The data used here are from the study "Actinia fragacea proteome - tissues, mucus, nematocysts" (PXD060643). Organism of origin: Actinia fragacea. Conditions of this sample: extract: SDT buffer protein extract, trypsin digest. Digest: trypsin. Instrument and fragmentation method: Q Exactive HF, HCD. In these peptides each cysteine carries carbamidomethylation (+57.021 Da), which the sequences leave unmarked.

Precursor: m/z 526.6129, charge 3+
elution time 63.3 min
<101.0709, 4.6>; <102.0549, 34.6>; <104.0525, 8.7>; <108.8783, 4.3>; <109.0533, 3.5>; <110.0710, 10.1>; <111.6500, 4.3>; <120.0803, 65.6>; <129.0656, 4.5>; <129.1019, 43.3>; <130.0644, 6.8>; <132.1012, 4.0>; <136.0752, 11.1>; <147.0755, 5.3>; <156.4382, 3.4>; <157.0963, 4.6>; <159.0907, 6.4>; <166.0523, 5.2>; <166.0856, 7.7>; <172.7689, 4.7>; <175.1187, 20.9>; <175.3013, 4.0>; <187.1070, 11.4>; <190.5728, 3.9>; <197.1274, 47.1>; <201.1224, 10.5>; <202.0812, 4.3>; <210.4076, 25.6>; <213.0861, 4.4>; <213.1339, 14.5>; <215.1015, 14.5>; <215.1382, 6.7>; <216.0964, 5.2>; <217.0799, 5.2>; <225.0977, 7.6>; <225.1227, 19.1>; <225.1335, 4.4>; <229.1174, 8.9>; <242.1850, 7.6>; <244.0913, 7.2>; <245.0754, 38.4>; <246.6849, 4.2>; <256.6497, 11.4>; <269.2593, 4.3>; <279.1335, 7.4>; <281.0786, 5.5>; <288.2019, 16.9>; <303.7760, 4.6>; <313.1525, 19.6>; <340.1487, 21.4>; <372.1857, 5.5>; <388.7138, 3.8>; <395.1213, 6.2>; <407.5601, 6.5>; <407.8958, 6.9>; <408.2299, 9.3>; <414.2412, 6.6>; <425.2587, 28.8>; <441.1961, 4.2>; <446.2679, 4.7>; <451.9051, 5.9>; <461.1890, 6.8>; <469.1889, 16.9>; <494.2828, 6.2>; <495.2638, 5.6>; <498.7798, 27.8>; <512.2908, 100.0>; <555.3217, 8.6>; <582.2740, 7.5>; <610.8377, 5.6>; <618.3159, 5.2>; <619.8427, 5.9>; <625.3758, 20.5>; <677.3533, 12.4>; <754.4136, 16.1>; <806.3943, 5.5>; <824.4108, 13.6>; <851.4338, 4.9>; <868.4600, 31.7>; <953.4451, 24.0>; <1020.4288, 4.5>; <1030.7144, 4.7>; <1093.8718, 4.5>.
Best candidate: (pyro)-QLDELKNELSHLR
Match probability: 99%
PTMs: cyclisation to pyroglutamate on the N-terminus; Precursor mass error: -2.6 ppm; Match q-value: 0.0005; Source protein: Large ribosomal subunit protein uL29 (LOC116294964, A0A6P8I0W4); Location: 20-32; Measured neutral mass: 1576.817 Da; Residues whose order the peaks leave open: Q1-L2
Fragment matches: Q immonium = 101.0709, E immonium = 102.0549, H immonium = 110.0710, y(1) = 175.1187, a(2) = 197.1274, int LS = 201.1224, y(3)^2+ = 213.1339, int NE-CO = 216.0964, int DE-CO = 217.0799, int SH = 225.0977, b(2) = 225.1227, int LD = 229.1174, int LK = 242.1850, int NE = 244.0913, int DE = 245.0754, y(4)^2+ = 256.6497, y(2) = 288.2019, b(3) = 340.1487, int KNE = 372.1857, y(3)-NH3 = 408.2299, y(3) = 425.2587, a(4) = 441.1961, y(11)^3+ = 451.9051, b(4) = 469.1889, y(4)-H2O = 494.2828, y(4)-NH3 = 495.2638, y(8)^2+ = 498.7798, y(4) = 512.2908, y(9)^2+ = 555.3217, b(5) = 582.2740, y(10)-H2O^2+ = 610.8377, y(10)^2+ = 619.8427, y(5) = 625.3758, y(11)^2+ = 677.3533, y(6) = 754.4136, b(7)-H2O = 806.3943, b(7) = 824.4108, y(7)-NH3 = 851.4338, y(7) = 868.4600, b(8) = 953.4451